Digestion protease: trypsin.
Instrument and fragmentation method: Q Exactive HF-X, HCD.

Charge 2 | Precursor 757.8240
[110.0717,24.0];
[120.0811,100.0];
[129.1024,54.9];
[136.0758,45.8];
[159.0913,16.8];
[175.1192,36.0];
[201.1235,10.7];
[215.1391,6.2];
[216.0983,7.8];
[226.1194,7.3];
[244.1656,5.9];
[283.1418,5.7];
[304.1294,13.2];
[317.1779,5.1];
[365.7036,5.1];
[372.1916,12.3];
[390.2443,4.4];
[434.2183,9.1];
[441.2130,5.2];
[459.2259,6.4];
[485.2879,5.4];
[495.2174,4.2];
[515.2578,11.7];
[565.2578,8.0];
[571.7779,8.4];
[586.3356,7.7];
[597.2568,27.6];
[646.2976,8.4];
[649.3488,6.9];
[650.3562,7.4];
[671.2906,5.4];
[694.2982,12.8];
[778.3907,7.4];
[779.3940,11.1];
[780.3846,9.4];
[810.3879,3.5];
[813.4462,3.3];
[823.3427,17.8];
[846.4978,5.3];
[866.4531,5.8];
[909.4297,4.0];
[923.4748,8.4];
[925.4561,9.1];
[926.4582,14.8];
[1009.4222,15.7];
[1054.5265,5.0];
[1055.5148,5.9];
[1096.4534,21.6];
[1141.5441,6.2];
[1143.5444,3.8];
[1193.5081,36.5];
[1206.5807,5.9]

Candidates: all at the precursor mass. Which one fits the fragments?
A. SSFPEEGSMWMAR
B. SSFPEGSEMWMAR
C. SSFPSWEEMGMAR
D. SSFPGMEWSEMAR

It's C: SSFPSWEEMGMAR. How many b and y ions does each candidate match? 4 for A, 5 for B, 9 for C and 5 for D.

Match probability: 99%
Fragment ions:
| m/z | ion |
|---|---|
| 175.1192 | y1 |
| 434.2183 | y4 |
| 565.2578 | y5 |
| 694.2982 | y6 |
| 823.3427 | y7 |
| 1009.4222 | y8 |
| 1096.4534 | y9 |
| 1193.5081 | y10 |
| 597.2568 | y10++ |
| 304.1294 | b3-H2O |
| 120.0811 | immonium F |
| 159.0913 | immonium W |